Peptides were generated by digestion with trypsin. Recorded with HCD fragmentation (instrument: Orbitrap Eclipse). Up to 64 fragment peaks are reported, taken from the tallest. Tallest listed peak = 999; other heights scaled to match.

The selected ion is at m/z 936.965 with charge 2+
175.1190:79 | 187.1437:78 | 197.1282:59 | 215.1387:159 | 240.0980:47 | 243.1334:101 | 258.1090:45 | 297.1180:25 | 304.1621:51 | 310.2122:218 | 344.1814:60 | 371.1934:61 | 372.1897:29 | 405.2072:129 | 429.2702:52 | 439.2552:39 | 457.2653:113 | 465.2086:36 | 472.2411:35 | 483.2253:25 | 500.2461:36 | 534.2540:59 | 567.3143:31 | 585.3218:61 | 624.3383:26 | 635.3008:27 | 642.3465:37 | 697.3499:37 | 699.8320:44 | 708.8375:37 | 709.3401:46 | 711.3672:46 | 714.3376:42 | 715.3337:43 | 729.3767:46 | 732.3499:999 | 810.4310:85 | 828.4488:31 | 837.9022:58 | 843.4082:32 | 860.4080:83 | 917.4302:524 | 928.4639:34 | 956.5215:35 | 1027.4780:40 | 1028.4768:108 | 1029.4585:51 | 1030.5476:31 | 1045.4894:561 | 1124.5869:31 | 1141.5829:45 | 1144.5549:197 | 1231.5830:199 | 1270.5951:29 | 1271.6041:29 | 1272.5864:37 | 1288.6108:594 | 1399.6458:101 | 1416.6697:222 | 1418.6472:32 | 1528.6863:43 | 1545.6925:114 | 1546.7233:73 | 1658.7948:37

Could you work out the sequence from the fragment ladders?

The precursor is at m/z 936.965, its charge is 2+, and its neutral mass is 1871.915 Da.

Reading from the C-terminal end, the y series starts at water plus a proton (19.018):
y1 175.1190: +156.1012 = R
y2 304.1621: +129.0431 = E
y3 405.2072: +101.0451 = T
y4 534.2540: +129.0468 = E
y5 635.3008: +101.0468 = T
y6 732.3499: +97.0491 = P
y7 860.4080: +128.0581 = Q
y8 917.4302: +57.0222 = G
y9 1045.4894: +128.0592 = Q
y10 1144.5549: +99.0655 = V
y11 1231.5830: +87.0281 = S
y12 1288.6108: +57.0278 = G
y13 1416.6697: +128.0589 = Q
y15 1658.7948: +242.1251 = possibly E + L/I, or K + N
Interval from the last y ion to the full peptide (MH+): 214.13 = possibly L/I + T

With a proton (1.007) as the starting point, the b ladder from the N-terminus reads:
b2 215.1387: +214.1314 = possibly L/I + T
b4 457.2653: +242.1266 = possibly E + L/I, or K + N
b5 585.3218: +128.0565 = Q
b6 642.3465: +57.0247 = G
b7 729.3767: +87.0302 = S
b8 828.4488: +99.0721 = V
b ion 1141.5829: +313.1341 = unidentified residues

So far the sequence reads {214.1314}{242.1266}QGSVQGQPTETER, with masses in place of the unread parts.

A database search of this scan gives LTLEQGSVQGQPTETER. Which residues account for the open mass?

214.1314: LT, 214.132 by calculation
242.1266: LE, 242.127 by calculation
The whole peptide comes to 1871.922 Da, against 1871.915 measured.

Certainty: 99%
Peak labels:
y1 175.1190
a2 187.1437
b2-18 197.1282
b2 215.1387
internal EQ-18 240.0980
internal LE 243.1334
internal EQ 258.1090
y2 304.1621
b3-18 310.2122
internal TLE 344.1814
internal LEQ 371.1934
internal QGSV 372.1897
y3 405.2072
a4 429.2702
b4-18 439.2552
b4 457.2653
internal TLEQ 472.2411
y4 534.2540
b5-18 567.3143
b5 585.3218
b6-18 624.3383
y5 635.3008
b6 642.3465
y13-18(2+) 699.8320
y13(2+) 708.8375
y13(2+) 13C 709.3401
b7-18 711.3672
y6-18 714.3376
y6-17 715.3337
b7 729.3767
y6 732.3499
b8-18 810.4310
b8 828.4488
y7 860.4080
y8 917.4302
p-17(2+) 928.4639
y9-18 1027.4780
y9 1045.4894
b11 1141.5829
y10 1144.5549
y11 1231.5830
y12-18 1270.5951
y12-18 13C 1271.6041
y12 1288.6108
y13-17 1399.6458
y13 1416.6697
y14-17 1528.6863
y15 1658.7948